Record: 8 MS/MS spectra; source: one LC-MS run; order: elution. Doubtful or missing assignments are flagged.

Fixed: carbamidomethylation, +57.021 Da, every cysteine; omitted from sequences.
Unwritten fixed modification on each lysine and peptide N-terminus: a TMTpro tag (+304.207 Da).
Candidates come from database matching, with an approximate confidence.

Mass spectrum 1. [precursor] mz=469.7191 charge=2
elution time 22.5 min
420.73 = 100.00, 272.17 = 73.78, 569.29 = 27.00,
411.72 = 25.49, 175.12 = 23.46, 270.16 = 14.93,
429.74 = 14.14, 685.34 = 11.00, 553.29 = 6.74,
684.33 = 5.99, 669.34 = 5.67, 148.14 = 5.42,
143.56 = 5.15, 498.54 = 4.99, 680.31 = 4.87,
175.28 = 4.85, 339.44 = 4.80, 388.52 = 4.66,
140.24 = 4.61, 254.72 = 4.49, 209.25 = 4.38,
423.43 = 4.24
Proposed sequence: no confident match

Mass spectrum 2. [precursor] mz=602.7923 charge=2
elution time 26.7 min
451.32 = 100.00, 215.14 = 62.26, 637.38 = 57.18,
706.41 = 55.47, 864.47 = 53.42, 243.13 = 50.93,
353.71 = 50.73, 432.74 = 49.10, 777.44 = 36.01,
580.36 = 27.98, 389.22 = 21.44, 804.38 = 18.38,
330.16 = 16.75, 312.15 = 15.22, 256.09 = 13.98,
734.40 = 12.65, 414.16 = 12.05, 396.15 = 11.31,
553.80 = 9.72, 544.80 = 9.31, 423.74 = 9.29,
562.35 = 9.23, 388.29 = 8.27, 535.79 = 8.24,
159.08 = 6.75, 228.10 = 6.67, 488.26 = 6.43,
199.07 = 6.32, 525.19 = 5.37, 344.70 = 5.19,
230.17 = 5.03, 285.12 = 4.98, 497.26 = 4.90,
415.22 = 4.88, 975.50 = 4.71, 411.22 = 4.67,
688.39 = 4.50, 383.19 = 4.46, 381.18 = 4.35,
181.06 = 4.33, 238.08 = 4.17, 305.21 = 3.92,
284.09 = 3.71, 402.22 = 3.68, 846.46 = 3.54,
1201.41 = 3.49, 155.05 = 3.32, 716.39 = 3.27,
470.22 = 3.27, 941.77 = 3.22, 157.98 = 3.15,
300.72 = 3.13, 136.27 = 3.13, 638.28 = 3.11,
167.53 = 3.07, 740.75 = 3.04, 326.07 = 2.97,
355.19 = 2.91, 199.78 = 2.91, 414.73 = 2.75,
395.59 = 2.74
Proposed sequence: no peptide assigned

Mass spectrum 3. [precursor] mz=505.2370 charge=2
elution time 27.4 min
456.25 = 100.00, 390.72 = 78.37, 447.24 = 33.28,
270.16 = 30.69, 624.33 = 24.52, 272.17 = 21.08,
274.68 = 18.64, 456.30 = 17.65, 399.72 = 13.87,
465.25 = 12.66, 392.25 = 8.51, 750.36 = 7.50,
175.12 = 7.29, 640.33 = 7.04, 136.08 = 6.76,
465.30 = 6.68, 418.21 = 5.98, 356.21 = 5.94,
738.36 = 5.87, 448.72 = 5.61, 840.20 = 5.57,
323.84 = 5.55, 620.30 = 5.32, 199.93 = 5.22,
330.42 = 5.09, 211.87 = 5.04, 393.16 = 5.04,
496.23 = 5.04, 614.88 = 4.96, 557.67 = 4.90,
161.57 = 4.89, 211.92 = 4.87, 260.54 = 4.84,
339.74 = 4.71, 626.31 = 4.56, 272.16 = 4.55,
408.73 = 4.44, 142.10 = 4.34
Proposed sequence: no peptide assigned

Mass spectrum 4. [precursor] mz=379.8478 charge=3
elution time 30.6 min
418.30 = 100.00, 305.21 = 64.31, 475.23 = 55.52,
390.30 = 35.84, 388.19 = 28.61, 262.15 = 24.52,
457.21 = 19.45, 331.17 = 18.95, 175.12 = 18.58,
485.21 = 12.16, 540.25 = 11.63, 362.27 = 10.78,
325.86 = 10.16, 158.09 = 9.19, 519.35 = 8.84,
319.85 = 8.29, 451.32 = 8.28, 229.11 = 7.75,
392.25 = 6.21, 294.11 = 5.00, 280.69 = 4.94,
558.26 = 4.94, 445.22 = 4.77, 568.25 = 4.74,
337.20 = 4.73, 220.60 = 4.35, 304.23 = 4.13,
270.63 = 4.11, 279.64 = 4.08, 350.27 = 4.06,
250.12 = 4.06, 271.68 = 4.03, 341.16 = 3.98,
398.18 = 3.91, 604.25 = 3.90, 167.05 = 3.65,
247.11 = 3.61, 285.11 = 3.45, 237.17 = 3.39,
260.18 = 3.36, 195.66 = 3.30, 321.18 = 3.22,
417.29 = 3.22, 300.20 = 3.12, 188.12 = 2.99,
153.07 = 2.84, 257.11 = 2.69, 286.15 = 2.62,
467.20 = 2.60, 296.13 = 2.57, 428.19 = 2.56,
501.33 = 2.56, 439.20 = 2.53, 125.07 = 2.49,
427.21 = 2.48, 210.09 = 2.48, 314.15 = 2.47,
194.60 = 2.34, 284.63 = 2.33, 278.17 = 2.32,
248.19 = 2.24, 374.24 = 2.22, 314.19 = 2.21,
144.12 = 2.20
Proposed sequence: LM[+15.9949]SGS[+79.9663]SR [highly likely, 90%]; or LM[+15.9949]SGSS[+79.9663]R [less likely, 5%]
The site of the modification is ambiguous.
Formula: C36[13C]7H78N11[15N]2O18PS; Theoretical neutral mass: 1136.5222 Da; Explained intensity: 59%; Stretches of unproven order: M2-S5
Fragment assignments for the leading candidate: y1-NH3 (158.09) | y1 (175.12) | y4-H3PO4²⁺ (194.60) | y2 (262.15) | whole tag (305.21) | y3-H3PO4 (331.17) | y4-H3PO4 (388.19) | a1 (390.30) | b1 (418.30) | y5-H3PO4 (475.23) | b2-CH4SO (501.33)

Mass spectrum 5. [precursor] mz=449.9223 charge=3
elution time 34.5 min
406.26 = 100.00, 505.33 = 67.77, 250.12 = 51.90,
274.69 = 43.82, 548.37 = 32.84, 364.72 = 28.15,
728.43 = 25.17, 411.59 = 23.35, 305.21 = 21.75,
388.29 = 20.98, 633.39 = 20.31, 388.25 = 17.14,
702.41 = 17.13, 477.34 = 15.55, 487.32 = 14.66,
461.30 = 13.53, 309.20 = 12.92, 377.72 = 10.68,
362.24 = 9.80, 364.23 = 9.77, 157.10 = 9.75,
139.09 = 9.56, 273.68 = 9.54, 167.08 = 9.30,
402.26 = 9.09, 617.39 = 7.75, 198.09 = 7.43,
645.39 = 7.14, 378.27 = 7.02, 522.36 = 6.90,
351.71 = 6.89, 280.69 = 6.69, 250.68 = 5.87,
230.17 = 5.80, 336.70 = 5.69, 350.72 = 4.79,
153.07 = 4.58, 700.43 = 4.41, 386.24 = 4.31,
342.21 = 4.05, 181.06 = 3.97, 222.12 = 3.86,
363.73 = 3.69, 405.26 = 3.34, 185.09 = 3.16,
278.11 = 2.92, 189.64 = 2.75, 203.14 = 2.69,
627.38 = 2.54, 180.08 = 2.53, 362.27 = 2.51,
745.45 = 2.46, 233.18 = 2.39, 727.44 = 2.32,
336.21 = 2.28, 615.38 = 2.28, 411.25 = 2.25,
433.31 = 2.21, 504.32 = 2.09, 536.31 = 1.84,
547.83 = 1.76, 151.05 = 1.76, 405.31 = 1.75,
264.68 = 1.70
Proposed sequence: GIASS[+79.9663]PK [less likely, 30%]
Fragment assignments: y2²⁺ (274.69) | whole tag (305.21) | y3-H3PO4²⁺ (309.20) | b1 (362.24) | y1-H2O (433.31) | y2 (548.37) | b4-H2O (615.38) | y3-H3PO4 (617.39) | b4 (633.39) | b5-H3PO4 (702.41)

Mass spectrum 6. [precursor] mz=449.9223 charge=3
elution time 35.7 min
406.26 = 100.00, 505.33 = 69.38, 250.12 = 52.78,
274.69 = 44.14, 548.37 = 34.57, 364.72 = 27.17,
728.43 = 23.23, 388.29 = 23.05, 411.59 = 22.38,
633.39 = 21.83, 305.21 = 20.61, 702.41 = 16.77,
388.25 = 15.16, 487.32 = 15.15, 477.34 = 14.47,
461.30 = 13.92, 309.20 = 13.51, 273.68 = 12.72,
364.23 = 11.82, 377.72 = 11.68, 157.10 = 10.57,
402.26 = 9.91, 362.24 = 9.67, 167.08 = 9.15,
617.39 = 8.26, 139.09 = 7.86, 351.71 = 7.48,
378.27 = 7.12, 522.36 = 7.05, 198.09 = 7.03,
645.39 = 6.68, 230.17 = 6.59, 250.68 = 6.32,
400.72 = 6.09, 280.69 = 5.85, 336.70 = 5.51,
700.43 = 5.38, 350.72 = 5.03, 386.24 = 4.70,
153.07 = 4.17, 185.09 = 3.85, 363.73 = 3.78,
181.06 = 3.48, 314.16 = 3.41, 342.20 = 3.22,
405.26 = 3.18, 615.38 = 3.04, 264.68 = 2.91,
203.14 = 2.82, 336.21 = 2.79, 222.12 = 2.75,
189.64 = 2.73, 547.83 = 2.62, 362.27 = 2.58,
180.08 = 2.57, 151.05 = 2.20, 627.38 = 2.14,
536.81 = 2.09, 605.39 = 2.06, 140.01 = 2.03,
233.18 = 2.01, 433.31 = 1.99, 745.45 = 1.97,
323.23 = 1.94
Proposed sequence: GIASS[+79.9663]PK [less likely, 30%]
Fragment assignments: y2²⁺ (274.69) | whole tag (305.21) | y3-H3PO4²⁺ (309.20) | b1 (362.24) | y1-H2O (433.31) | y2 (548.37) | a4 (605.39) | b4-H2O (615.38) | y3-H3PO4 (617.39) | b4 (633.39) | b5-H3PO4 (702.41)

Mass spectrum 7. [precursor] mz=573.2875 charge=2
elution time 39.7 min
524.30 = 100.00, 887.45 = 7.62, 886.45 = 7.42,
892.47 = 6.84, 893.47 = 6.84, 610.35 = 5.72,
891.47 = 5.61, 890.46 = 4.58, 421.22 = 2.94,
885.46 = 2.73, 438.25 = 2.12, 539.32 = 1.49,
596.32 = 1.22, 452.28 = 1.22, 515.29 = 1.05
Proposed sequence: no confident match

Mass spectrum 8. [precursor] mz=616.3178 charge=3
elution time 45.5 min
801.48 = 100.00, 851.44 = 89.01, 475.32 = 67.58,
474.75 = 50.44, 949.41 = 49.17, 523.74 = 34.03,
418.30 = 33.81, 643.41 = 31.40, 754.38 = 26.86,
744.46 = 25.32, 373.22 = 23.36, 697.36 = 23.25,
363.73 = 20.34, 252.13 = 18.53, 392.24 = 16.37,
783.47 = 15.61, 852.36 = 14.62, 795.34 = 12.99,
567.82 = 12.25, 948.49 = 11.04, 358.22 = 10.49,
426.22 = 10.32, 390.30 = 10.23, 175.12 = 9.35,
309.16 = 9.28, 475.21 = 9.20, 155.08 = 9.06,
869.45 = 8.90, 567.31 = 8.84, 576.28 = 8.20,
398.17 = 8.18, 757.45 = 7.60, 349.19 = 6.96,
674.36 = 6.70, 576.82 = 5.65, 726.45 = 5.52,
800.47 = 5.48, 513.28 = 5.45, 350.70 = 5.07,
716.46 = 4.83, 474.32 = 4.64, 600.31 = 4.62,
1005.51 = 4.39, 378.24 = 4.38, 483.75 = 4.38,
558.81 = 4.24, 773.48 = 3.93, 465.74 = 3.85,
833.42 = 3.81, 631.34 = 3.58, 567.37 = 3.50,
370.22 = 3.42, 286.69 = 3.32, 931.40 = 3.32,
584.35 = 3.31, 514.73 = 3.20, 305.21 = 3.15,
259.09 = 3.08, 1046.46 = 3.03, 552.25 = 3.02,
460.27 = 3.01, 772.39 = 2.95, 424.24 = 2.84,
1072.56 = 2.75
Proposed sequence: LGPATGPPGPSAS[+79.9663]PTR [highly likely, 95%]
Formula: C71[13C]7H129N20[15N]2O27P; Theoretical neutral mass: 1845.9311 Da; Explained intensity: 81%; Stretches of unproven order: P3-A4, P10-S13, P14-T15
Fragment assignments: GP internal (155.08) | y1 (175.12) | GPP internal (252.13) | whole tag (305.21) | GPPG internal (309.16) | y7-H3PO4²⁺ (349.19) | y3 (373.22) | a1 (390.30) | y7²⁺ (398.17) | b1 (418.30) | y9-H3PO4²⁺ (426.22) | y10-H3PO4²⁺ (474.75) | y9²⁺ (475.21) | b2 (475.32) | y5-H3PO4 (513.28) | y10-H2O²⁺ (514.73) | y10²⁺ (523.74) | y11²⁺ (552.25) | y6-H3PO4 (600.31) | b4 (643.41) | y7-H3PO4 (697.36) | a5 (716.46) | b5-H2O (726.45) | b5 (744.46) | y8-H3PO4 (754.38) | a6 (773.48) | b6-H2O (783.47) | y7 (795.34) | b6 (801.48) | y9-H3PO4 (851.44) | y8 (852.36) | y9-H2O (931.40) | y10-H3PO4 (948.49) | y9 (949.41) | y11-H3PO4 (1005.51) | y10 (1046.46)

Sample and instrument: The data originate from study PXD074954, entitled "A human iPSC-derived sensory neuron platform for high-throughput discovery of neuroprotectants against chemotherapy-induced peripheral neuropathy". Organism: Homo sapiens. Recorded for this sample: run type: fraction series; extract: Fe-NTA phosphopeptide enrichment; fraction: 12. Protease used: trypsin. Recorded with HCD fragmentation (instrument: Orbitrap Ascend).